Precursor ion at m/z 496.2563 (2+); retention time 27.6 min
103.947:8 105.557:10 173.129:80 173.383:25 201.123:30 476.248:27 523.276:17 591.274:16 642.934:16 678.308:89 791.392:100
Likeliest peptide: SLLSN(+0.98)SVN(+0.98)R
Conf.: confident
Close rivals: none
PTMs: deamidation on N5 and deamidation on N8
Monoisotopic mass: 990.4982 Da
Precursor error: -0.1 ppm
Explained intensity: 82%
Protein match: Uncharacterized protein (FEAC_29900, A0A0D8FPV0)
Observed mass: 990.498 Da
Order taken from the database: S1-L2, S6-R9
Labelled peaks: y7 at 791.392, y6 at 678.308, a2 at 173.129, b2 at 201.123, y4 at 476.248, y5 at 591.274

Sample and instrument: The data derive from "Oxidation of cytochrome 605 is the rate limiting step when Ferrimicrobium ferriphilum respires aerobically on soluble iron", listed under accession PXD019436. The sample was prepared from Ferrimicrobium acidiphilum DSM 19497. Experimental condition: strain: DSM 19497; material: cells. The digest was prepared with trypsin. Which instrument and fragmentation? Orbitrap Fusion and HCD.